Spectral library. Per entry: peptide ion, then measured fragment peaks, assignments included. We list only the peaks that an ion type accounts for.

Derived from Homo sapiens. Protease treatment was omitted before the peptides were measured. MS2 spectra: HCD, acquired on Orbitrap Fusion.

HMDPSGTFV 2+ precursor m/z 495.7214
(110.071, 183) = immonium H
(118.086, 195) = y1+
(120.081, 999) = immonium F
(185.092, 15) = int(PS)
(241.112, 26) = a2+
(265.155, 241) = y2+
(269.107, 108) = b2+
(354.643, 75) = b7-H2O++
(363.648, 51) = b7++
(366.123, 152) = b3-H2O+
(384.134, 207) = b3+
(428.177, 213) = b8-H2O++
(437.182, 59) = b8++
(481.187, 15) = b4+
(486.717, 143) = precursor-H2O++
(550.209, 18) = b5-H2O+
(568.219, 43) = b5+
(607.230, 16) = b6-H2O+
(625.241, 77) = b6+
(698.293, 20) = a7+
(708.277, 327) = b7-H2O+
(726.288, 416) = b7+
(845.361, 17) = a8+
(855.345, 37) = b8-H2O+
(873.356, 230) = b8+
How sure: 99%